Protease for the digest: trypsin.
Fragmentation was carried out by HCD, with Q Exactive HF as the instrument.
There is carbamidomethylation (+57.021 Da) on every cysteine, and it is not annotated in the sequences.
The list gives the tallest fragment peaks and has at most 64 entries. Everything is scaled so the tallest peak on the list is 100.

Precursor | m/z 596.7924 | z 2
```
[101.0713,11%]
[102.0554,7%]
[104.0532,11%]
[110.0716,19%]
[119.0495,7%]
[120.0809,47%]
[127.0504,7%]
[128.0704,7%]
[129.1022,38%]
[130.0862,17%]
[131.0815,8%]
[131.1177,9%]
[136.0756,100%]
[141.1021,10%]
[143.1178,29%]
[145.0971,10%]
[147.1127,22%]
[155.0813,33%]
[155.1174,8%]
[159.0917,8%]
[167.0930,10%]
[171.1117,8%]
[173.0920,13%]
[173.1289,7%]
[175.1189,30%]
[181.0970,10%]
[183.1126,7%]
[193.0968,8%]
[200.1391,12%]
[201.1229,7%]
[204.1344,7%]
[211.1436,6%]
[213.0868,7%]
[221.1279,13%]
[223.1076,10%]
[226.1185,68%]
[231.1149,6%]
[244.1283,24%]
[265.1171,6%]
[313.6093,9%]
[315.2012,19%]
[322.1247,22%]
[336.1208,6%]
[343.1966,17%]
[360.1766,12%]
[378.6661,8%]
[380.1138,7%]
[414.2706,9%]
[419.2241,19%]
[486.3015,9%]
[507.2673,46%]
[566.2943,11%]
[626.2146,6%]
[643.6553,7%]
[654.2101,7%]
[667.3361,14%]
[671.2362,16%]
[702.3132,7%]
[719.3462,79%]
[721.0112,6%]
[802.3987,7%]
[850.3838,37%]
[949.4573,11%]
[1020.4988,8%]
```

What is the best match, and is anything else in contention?
- ATAVMPDGQFR (confidence 99%)

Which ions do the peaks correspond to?
immonium Q (101.0713) | immonium M (104.0532) | immonium F (120.0809) | int(AV-CO) (143.1178) | a2 (145.0971) | b2-H2O (155.0813) | int(AV) (171.1117) | b2 (173.0920) | y1 (175.1189) | int(PD) (213.0868) | b3-H2O (226.1185) | int(VM) (231.1149) | b3 (244.1283) | a4 (315.2012) | b4 (343.1966) | y6^2 (360.1766) | y4 (507.2673) | y6-NH3 (702.3132) | y6 (719.3462) | y7 (850.3838) | y8 (949.4573) | y9 (1020.4988)

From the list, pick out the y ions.
y1, y4, y6, y7, y8 and y9.

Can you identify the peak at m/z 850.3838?
That's y7 at m/z 850.3838, in other words the last 7 residues (MPDGQFR), charge 1+.

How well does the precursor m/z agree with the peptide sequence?
m/z calculated: 596.7926. Resulting error: -0.3 ppm.